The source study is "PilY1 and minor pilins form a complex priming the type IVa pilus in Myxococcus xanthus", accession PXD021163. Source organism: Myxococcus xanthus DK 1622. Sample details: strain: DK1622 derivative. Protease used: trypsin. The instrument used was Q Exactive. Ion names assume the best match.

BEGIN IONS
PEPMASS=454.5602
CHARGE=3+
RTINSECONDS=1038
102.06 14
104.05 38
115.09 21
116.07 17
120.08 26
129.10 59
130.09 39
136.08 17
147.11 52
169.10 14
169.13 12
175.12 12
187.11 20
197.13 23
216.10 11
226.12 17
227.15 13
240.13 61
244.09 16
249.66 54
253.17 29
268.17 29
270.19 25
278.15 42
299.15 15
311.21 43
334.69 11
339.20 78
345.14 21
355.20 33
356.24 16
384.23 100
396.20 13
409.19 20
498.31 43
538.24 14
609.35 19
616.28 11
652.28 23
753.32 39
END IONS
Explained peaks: y1 +K at 147.11, y2 +M at 278.15, y3 +M at 409.19, y4 +E at 538.24, y5 +N at 652.28, y6 +T at 753.32, b2 +IR at 270.19, b3 +N at 384.23, b5 +PQ at 609.35, y1-H2O at 129.10, y1-NH3 at 130.09, y10-NH3²⁺ at 616.28, b2-NH3 at 253.17, a3 at 356.24, internal TN at 216.10, internal PQ at 226.12, internal NE at 244.09, internal TNE at 345.14, imm E at 102.06, imm M at 104.05
Peptide: IRNPQTNEMMK
Posterior probability: 99%
Calculated monoisotopic mass: 1360.6591 Da
Error: -0.3 ppm
Intensity explained: 52%
From protein: DNA-binding protein HU (hup, Q1DCD2)
Protein's organism: Myxococcus xanthus